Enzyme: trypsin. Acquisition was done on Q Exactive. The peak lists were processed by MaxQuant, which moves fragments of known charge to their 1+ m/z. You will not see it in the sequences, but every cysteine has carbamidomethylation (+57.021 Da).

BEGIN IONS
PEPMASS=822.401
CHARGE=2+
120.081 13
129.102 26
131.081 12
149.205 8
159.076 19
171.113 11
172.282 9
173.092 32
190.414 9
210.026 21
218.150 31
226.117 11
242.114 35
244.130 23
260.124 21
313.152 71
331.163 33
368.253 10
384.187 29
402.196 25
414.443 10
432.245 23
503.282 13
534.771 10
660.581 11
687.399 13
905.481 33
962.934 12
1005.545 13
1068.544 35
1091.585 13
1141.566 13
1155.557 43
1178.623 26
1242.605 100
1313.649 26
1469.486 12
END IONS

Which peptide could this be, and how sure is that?
SATAASSYAM(+15.99)ALADVAK [near certain]

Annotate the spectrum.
{"218.150": "y2", "432.245": "y4", "503.282": "y5", "687.399": "y7", "905.481": "y9", "1068.544": "y10", "534.771": "y10^2", "1155.557": "y11", "1242.605": "y12", "1313.649": "y13", "159.076": "b2", "260.124": "b3", "331.163": "b4", "402.196": "b5", "129.102": "y1-18", "242.114": "b3-18", "313.152": "b4-18", "384.187": "b5-18", "131.081": "a2", "171.113": "internal VA", "173.092": "internal AT", "226.117": "internal ATA-18", "244.130": "internal ATA"}

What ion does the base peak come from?
It is y12 at m/z 1242.605: the last 12 residues (SSYAMALADVAK), charge 1+.

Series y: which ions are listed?
y2, y4, y5, y7, y9, y10, y11, y12 and y13.